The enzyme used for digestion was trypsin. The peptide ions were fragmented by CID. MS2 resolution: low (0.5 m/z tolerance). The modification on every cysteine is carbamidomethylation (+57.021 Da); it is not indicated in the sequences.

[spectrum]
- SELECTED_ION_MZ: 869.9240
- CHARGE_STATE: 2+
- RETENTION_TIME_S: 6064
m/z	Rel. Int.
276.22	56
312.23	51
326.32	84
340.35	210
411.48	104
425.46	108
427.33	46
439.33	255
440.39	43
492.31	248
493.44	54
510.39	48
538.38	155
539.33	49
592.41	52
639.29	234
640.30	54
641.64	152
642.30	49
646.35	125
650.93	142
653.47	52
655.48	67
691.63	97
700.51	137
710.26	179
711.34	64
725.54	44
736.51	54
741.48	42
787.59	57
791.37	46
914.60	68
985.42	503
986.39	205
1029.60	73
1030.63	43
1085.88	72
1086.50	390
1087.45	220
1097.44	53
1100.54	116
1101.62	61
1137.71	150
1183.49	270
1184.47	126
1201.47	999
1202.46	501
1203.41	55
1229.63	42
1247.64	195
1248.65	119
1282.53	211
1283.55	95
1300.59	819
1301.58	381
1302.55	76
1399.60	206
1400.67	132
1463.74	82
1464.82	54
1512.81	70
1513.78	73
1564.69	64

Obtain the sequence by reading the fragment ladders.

Converting the precursor at m/z 869.9240 (2+) to neutral mass gives 1737.833 Da.

y series, read from the C-terminus, starting from water plus a proton (19.018):
y2 276.22: +257.20 = a gap (could be A + W, or C(+57.02) + P, or E + K/Q, or R + T, in either order)
y4 492.31: +216.09 = a gap (could be D + T, or E + S, in either order)
y5 639.29: +146.98 = tentatively F, or M(+15.99)
y6 710.26: +70.97 = A
y8 985.42: +275.16 = a gap (could be C(+57.02) + D, or F + K/Q, or K/Q + M(+15.99), in either order)
y9 1086.50: +101.08 = T
y10 1201.47: +114.97 = D
y11 1300.59: +99.12 = V
y12 1399.60: +99.01 = V
y13 1512.81: +113.21 = L/I
Last y ion to MH+: 226.03 = a gap (could be E + P, or L/I + L/I, in either order)

b ladder from the N-terminus, baseline proton = 1.007:
b ion 340.35: +339.34 = a gap, left open
b ion 439.33: +98.98 = V
b ion 538.38: +99.05 = V
b ion 653.47: +115.09 = D
b ion 914.60: +261.13 = a gap (could be C(+57.02) + T, or F + N, or M(+15.99) + N, in either order)
b ion 1029.60: +115.00 = D
b ion 1100.54: +70.94 = A
b ion 1247.64: +147.10 = tentatively F, or M(+15.99)
b ion 1463.74: +216.10 = a gap (could be D + T, or E + S, in either order)
b ion 1564.69: +100.95 = T
(MH+ - H2O) less the final b ion: 156.14 = R

Given the precursor mass, the b ion at 914.60 and the y ion at 985.42 break bonds that are 160.17 apart: C(+57.02)

Together the steps give {226.03}LVVDTCDA{147.10}{216.10}TR, with each open stretch written as its mass. L is written for L/I.

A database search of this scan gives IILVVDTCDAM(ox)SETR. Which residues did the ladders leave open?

Gap 226.03 -> II (226.168)
Gap 147.10 -> M(ox) (147.035)
Gap 216.10 -> SE (216.075)
Whole peptide: calculated 1737.828 Da, measured 1737.833.

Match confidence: 0.99
Ions assigned: 276.22 y2 | 312.23 a3 | 340.35 b3 | 411.48 a4 | 439.33 b4 | 440.39 b4+i | 492.31 y4 | 493.44 y4+i | 510.39 a5 | 538.38 b5 | 539.33 b5+i | 592.41 y10-H2O^2 | 639.29 y5 | 640.30 y5+i | 650.93 y11^2 | 653.47 b6 | 700.51 y12^2 | 710.26 y6 | 711.34 y6+i | 736.51 b7-H2O | 914.60 b8 | 985.42 y8 | 986.39 y8+i | 1029.60 b9 | 1030.63 b9+i | 1086.50 y9 | 1087.45 y9+i | 1100.54 b10 | 1101.62 b10+i | 1183.49 y10-H2O | 1201.47 y10 | 1202.46 y10+i | 1229.63 b11-H2O | 1247.64 b11 | 1248.65 b11+i | 1282.53 y11-H2O | 1300.59 y11 | 1301.58 y11+i | 1399.60 y12 | 1400.67 y12+i | 1463.74 b13 | 1464.82 b13+i | 1512.81 y13 | 1513.78 y13+i | 1564.69 b14